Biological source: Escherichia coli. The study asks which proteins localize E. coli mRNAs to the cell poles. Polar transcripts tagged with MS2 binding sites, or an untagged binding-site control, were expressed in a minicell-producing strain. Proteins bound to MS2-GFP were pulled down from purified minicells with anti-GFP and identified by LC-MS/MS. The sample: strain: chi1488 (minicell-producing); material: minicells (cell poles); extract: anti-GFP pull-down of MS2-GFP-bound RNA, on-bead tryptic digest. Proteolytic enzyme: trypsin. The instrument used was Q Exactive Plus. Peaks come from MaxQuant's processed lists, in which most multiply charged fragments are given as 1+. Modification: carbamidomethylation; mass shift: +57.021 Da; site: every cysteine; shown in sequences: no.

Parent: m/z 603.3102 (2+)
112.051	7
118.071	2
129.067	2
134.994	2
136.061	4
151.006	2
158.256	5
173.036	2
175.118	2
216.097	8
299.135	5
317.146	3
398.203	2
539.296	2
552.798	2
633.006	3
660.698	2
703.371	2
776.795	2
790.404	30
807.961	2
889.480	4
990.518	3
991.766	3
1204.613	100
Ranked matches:
  TNTVSTAEVGAR [90%]
Mods: none; Theoretical neutral mass: 1204.6048 Da; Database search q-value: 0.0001; Taxon: Escherichia coli
Peak annotations:
790.404,y8
216.097,b2
299.135,b3-H2O
990.518,y10
317.146,b3
398.203,b4-H2O
703.371,y7
175.118,y1